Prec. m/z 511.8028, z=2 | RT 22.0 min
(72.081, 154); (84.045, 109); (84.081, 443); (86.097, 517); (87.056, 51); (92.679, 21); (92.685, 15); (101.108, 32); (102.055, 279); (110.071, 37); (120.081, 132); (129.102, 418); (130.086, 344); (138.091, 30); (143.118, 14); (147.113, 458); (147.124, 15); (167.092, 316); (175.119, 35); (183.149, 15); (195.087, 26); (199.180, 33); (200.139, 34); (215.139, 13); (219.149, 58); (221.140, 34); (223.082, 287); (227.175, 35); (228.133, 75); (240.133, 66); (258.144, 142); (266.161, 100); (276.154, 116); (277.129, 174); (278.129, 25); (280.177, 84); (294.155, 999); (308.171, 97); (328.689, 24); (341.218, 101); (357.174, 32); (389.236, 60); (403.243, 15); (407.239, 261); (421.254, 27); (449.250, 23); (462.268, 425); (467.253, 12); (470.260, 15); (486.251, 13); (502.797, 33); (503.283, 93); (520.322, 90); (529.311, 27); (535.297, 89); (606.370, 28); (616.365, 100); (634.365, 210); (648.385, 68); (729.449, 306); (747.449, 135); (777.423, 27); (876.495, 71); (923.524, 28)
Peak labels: y1 147.113, y2 276.154, y3 389.236, y4 503.283, y5 616.365, y6 729.449, y7 923.524, y7²⁺ 462.268, b2 294.155, b3 407.239, b4 520.322, b5 634.365, b6 747.449, b7 876.495, y1-H2O 129.102, y1-NH3 130.086, y2-H2O 258.144, y4-NH3 486.251, a2 266.161, a5 606.370, p-H2O²⁺ 502.797, int. II-CO 199.180, int. IN-CO 200.139, int. II 227.175, int. IN 228.133, int. H(cam)I-CO 280.177, int. H(cam)I 308.171, int. IIN 341.218, int. NLE 357.174, int. H(cam)II 421.254, int. INLE 470.260, int. H(cam)IIN 535.297, Imm-V 72.081, Imm-E-H2O 84.045, Imm-K-NH3 84.081, Imm-L/I 86.097, Imm-N 87.056, Imm-K 101.108, Imm-E 102.055, Imm-H 110.071
Match: VH(cam)IINLEK (confidence 0.90)
Formula: C46H79N13O13; Matched intensity: 82%; Cleavages seen: 7 of 7; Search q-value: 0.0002; Residues the ladder does not order: none

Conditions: Sample details: method: data-dependent acquisition. The protease used was trypsin. Which fragmentation method? HCD.